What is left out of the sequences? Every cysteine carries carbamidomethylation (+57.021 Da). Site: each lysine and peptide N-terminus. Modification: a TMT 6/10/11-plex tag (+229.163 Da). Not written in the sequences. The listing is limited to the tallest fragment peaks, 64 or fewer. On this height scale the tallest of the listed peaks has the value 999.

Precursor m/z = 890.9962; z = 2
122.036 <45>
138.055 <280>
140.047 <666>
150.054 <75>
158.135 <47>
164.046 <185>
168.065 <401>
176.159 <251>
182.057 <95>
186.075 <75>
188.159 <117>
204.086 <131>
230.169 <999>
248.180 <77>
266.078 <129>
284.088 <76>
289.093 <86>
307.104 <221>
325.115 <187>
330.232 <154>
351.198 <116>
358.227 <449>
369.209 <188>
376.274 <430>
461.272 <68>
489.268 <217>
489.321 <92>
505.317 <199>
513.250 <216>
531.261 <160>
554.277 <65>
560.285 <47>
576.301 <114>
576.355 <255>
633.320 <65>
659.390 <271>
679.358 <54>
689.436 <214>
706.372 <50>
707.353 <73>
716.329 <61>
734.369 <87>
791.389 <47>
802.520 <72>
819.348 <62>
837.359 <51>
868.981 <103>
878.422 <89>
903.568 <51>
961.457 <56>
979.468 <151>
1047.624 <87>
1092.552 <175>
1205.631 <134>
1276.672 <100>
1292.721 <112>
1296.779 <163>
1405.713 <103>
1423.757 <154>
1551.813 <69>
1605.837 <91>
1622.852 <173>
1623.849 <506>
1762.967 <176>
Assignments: 376.274 [y_1 +K], 505.317 [y_2 +E], 576.355 [y_3 +A], 689.436 [y_4 +L], 802.520 [y_5 +I], 903.568 [y_6 +T], 1047.624 [y_8 +GS], 1292.721 [y_11 +SGT], 1423.757 [y_12 +M], 358.227 [b_1 +Q], 489.268 [b_2 +M], 576.301 [b_3 +S], 633.320 [b_4 +G], 734.369 [b_5 +T], 791.389 [b_6 +G], 878.422 [b_7 +S], 979.468 [b_8 +T], 1092.552 [b_9 +I], 1205.631 [b_10 +L], 1276.672 [b_11 +A], 1405.713 [b_12 +E], 961.457 [b_8-H2O], 330.232 [a_1], 461.272 [a_2], 706.372 [a_5], 230.169 [tag ion]
Sequence: QMSGTGSTILAEK 99%
Modified residues: only the fixed ones
Chemical formula: C70[13C]8H135N17[15N]2O25S
Calculated mass: 1779.9806 Da
Error: -1.6 ppm
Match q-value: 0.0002
Taxon: Nematostella vectensis
Order taken from the database: none

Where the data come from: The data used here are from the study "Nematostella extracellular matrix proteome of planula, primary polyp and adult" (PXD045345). The sample material stems from Nematostella vectensis. Sample details: material: decellularized mesoglea (extracellular matrix). Protease for the digest: trypsin. Measured on Q Exactive.